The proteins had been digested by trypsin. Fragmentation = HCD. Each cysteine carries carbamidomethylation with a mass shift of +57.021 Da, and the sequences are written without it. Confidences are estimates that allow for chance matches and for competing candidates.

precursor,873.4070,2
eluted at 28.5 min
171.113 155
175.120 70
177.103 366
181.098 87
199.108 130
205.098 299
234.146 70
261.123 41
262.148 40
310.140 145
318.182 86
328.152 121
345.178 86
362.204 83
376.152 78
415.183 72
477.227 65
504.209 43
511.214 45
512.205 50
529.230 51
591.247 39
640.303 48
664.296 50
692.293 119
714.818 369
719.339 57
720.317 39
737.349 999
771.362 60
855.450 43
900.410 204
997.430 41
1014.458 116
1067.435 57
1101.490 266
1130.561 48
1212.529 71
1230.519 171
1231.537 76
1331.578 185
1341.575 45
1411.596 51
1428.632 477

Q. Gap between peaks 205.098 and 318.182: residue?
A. The distance between the peaks is 113.084, which fits the residue mass of leucine or isoleucine (L/I), 113.084.

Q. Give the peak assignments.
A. 234.146 [y2 +SK] | 362.204 [y3 +Q] | 477.227 [y4 +D] | 640.303 [y5 +Y] | 737.349 [y6 +P] | 900.410 [y7 +Y] | 1014.458 [y8 +N] | 1101.490 [y9 +S] | 1230.519 [y10 +E] | 1331.578 [y11 +T] | 1428.632 [y12 +P] | 714.818 [y12^2+] | 771.362 [y13^2+ +L] | 205.098 [b2 +GF] | 318.182 [b3 +L] | 345.178 [y3-17] | 719.339 [y6-18] | 720.317 [y6-17] | 997.430 [y8-17] | 1212.529 [y10-18] | 1411.596 [y12-17] | 177.103 [a2] | 171.113 [internal-PT-28] | 181.098 [internal-PT-18] | 199.108 [internal-PT] | 261.123 [internal-YP] | 310.140 [internal-PTE-18] | 328.152 [internal-PTE] | 376.152 [internal-PYD] | 415.183 [internal-PTES] | 504.209 [internal-PYDQ] | 529.230 [internal-PTESN] | 692.293 [internal-PTESNY]

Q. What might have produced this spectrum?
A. GFLPTESNYPYDQSK (prob. 99%)

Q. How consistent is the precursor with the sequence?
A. The calculated m/z comes out at 873.4045, for an error of +2.9 ppm.

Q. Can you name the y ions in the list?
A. y2, y3, y4, y5, y6, y7, y8, y9, y10, y11, y12 and y13.

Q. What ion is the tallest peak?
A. m/z 737.349 = y6; the last 6 residues (PYDQSK), charge 1+.